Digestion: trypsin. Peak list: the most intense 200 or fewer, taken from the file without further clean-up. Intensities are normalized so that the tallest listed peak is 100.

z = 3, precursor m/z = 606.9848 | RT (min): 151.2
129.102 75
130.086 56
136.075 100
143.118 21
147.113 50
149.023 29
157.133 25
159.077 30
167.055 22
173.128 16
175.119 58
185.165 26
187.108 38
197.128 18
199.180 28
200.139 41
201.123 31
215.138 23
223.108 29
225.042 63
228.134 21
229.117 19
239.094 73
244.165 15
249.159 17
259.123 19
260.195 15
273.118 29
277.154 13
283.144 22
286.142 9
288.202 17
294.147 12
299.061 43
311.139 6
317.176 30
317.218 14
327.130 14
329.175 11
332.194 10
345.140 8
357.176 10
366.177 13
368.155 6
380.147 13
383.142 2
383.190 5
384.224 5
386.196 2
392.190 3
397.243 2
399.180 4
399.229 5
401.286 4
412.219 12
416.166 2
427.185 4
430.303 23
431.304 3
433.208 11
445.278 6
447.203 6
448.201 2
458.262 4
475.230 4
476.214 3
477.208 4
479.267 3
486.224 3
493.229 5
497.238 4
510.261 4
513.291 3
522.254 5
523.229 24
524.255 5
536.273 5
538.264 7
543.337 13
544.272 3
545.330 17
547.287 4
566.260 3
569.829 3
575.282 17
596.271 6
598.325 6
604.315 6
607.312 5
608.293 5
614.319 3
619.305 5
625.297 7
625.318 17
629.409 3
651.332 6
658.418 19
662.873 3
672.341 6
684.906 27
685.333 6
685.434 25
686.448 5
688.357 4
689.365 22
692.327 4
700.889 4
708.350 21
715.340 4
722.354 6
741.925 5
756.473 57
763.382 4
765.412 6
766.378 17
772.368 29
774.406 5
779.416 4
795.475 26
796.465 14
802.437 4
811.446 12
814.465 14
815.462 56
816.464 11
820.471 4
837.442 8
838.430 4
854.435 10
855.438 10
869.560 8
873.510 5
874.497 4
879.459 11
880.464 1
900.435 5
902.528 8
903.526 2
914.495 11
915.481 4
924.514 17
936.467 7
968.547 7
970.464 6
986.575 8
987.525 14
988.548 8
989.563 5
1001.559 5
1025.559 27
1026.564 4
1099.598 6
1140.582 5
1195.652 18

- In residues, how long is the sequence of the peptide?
  17 residues in total.

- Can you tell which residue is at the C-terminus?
  K = lysine.

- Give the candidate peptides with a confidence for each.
  TGNFGFGLTEHIDLGLK
Probability: 0.99

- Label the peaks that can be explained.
  129.10 = y1-H2O+ | 130.09 = y1-NH3+ | 147.11 = y1+ | 159.08 = b2+ | 260.20 = y2+ | 273.12 = b3+ | 317.22 = y3+ | 430.30 = y4+ | 431.30 = y4+ isotope | 477.21 = b5+ | 513.29 = y9++ | 545.33 = y5+ | 569.83 = y10++ | 658.42 = y6+ | 662.87 = y12-H2O++ | 765.41 = y14-NH3++ | 795.48 = y7+ | 924.51 = y8+ | 1025.56 = y9+ | 1026.56 = y9+ isotope | 1195.65 = y11+

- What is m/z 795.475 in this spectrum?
  You are looking at y7+ at m/z 795.475, which corresponds to the last 7 residues (HIDLGLK), charge 1+.

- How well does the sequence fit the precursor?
  That is an error of +0.8 ppm, since the calculated m/z is 606.9843.